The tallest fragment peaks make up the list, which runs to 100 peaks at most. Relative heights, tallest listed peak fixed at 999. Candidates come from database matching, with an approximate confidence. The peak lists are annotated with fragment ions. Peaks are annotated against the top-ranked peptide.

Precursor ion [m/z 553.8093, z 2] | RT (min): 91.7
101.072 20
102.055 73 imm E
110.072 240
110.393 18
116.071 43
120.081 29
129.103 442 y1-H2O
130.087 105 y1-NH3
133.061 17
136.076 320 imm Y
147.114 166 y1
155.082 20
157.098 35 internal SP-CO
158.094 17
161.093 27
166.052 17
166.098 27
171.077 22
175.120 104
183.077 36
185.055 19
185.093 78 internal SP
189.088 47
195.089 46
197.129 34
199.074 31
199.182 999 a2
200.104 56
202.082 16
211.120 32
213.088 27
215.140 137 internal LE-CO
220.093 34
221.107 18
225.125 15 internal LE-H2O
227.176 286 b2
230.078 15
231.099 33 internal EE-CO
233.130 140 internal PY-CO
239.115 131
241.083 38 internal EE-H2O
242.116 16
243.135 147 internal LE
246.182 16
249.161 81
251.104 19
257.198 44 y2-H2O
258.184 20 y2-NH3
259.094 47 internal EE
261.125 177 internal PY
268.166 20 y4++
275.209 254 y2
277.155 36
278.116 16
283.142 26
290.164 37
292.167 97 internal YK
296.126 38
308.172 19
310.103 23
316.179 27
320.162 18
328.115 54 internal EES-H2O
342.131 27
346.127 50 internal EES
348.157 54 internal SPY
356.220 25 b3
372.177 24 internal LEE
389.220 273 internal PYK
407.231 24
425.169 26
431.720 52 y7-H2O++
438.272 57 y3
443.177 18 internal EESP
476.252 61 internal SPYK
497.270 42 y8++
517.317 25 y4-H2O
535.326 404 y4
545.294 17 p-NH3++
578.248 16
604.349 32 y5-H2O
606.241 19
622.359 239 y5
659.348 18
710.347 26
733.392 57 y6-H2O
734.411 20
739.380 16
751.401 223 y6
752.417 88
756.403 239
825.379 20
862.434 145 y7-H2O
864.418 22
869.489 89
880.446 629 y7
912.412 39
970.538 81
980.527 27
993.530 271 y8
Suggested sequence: LLEESPYKK
Confidence: 0.99
Calculated mass: 1105.6019 Da
Matched intensity: 74%
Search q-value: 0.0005
Precursor neutral mass: 1105.604 Da
Order not shown by the fragments: none
Apparently also in the isolation window: HTIPANIADR (2+), giving 175.12 is y1 | 239.12 is b2 | 659.35 is y6 | 756.40 is y7 | 869.49 is y8 | 970.54 is y9

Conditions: Experimental condition: organism: human gut metagenome; material: feces; clinical group: healthy. The protease used was trypsin. Spectra were acquired by HCD fragmentation; the instrument was orbitrap.